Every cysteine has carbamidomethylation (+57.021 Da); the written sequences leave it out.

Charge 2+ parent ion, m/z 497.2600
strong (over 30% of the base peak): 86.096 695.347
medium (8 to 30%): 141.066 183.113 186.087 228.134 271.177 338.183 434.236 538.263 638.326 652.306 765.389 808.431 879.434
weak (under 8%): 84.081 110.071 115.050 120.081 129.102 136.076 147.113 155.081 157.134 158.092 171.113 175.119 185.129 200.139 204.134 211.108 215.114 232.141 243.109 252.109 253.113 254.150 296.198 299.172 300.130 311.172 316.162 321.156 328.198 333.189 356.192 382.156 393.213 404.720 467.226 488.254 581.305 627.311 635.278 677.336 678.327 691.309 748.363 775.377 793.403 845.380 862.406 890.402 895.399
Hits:
  GGALGGFTTGR - almost certain, 99%
Modified residues: none | Theoretical neutral mass: 992.5039 Da | Share of listed intensity explained: 66% | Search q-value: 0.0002 | Taxon: Prevotella intermedia | Precursor neutral mass: 992.505 Da | Order taken from the database: none
Assigned peaks: 175.119: y1, 232.141: y2, 333.189: y3, 434.236: y4, 581.305: y5, 638.326: y6, 695.347: y7, 808.431: y8, 404.720: y8^2+, 115.050: b2, 186.087: b3, 299.172: b4, 356.192: b5, 215.114: y2-17, 316.162: y3-17, 677.336: y7-18, 678.327: y7-17, 338.183: b5-18, 158.092: a3, 271.177: a4, 328.198: a5, 488.254: prec-18^2+, 157.134: internal AL-28, 171.113: internal LG, 185.129: internal AL, 228.134: internal LGG, 86.096: imm(L/I), 120.081: imm(F)

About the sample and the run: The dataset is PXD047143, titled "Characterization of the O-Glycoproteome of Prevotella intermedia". The sample was sourced from Prevotella intermedia ATCC 25611 = DSM 20706. Recorded for this sample: strain: ATCC 25611. Protease used: trypsin. The instrument in this experiment was Orbitrap Fusion Lumos.